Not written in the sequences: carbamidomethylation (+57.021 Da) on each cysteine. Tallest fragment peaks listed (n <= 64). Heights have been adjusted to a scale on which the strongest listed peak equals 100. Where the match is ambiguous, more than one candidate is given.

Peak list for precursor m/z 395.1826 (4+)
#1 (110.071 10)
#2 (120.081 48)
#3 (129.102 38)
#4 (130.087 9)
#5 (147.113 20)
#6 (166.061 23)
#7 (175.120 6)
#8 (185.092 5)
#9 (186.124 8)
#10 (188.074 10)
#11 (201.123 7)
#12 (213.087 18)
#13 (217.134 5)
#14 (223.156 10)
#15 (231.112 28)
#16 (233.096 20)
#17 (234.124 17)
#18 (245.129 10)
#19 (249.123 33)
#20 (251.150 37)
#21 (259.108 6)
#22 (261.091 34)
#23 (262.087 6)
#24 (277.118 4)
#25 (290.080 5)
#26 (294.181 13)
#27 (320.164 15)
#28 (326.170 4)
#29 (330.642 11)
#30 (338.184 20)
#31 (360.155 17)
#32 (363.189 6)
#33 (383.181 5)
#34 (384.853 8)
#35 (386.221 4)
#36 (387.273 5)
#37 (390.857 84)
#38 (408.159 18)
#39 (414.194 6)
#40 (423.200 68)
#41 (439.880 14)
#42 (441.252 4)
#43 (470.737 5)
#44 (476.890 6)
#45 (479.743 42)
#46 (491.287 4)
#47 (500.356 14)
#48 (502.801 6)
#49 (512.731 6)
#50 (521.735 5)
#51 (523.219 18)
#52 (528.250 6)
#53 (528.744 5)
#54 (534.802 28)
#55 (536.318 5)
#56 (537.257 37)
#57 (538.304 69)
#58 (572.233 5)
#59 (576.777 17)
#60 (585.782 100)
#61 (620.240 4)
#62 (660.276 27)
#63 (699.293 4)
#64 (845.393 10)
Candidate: MEFPDLGKHCSEK (99%)
Mods: only the fixed ones; Elemental formula: C67H104N18O22S2
Ions assigned:
147.113 → y1+ +K
363.189 → y3+ +SE
523.219 → y4+ +C
660.276 → y5+ +H
330.642 → y5++
845.393 → y7+ +GK
423.200 → y7++
479.743 → y8++ +L
320.164 → y8+++
537.257 → y9++ +D
585.782 → y10++ +P
390.857 → y10+++
439.880 → y11+++ +F
261.091 → b2+ +ME
408.159 → b3+ +F
620.240 → b5+ +PD
528.250 → b9++
129.102 → y1-H2O+
130.087 → y1-NH3+
414.194 → y7-H2O++
470.737 → y8-H2O++
528.744 → y9-NH3++
576.777 → y10-H2O++
233.096 → a2+
185.092 → internal PD-CO
186.124 → internal GK
213.087 → internal PD
217.134 → internal FP-CO
245.129 → internal FP
249.123 → internal EF-CO
259.108 → internal EF-H2O
277.118 → internal EF
326.170 → internal PDL
360.155 → internal FPD
110.071 → imm(H)
120.081 → imm(F)

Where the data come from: Experimental condition: run type: standard. Fragmentation by HCD. Origin: chemical peptide synthesis.